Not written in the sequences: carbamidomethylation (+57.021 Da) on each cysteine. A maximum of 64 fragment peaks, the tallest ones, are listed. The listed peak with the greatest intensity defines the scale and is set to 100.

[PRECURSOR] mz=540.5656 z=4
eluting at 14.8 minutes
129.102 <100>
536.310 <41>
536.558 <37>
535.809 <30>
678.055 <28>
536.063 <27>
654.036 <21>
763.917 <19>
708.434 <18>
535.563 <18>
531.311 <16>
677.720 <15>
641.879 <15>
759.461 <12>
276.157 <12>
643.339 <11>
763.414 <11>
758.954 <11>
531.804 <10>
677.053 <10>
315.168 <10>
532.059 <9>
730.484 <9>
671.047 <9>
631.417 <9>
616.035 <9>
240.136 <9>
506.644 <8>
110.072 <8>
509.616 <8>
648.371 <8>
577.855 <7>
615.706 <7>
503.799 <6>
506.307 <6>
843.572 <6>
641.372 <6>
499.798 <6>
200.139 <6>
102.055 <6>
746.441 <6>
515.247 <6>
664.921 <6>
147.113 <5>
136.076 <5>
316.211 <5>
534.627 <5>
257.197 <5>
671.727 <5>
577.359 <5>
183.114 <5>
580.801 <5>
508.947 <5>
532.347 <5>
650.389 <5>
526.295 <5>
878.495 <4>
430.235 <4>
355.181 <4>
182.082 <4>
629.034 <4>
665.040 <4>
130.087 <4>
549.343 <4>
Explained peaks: p-NH3++++ at 536.310, p-NH3++++ isotope at 536.558, y19+++ isotope at 678.055, p-H2O++++ at 536.063, y18+++ at 654.036, y13++ at 708.434, y19+++ at 677.720, y14++ isotope at 759.461, y2 at 276.157, b6 at 643.339, y14++ at 758.954, b3 at 315.168, y6 at 730.484, y5 at 631.417, y17+++ isotope at 616.035, y14+++ isotope at 506.644, y17+++ at 615.706, y14+++ at 506.307, y7 at 843.572, b2 at 200.139, Imm-E at 102.055, b5 at 515.247, y12++ at 664.921, y5++ at 316.211, b2-NH3 at 183.114, b17++ at 878.495
Ranked matches:
- KAN[Deamidated]AEKTSGSNVKIVKVKKE, probability 0.95
Formula: C93H167N27O31; Monoisotopic mass: 2158.2321 Da; Explained intensity: 46%; Organism: Homo sapiens; Order not shown by the fragments: A4-E5, G9-K13, K16-V17, K19-E20

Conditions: The biological source of the sample is Homo sapiens. Sample conditions: material: prefrontal cortex, sarkosyl-insoluble filament extract; clinical group: FTLD-TDP type C; extract: sarkosyl-insoluble, chymotrypsin digest; fraction: 3. The protease used was chymotrypsin. Spectra were acquired by HCD fragmentation; the instrument was Q Exactive Plus.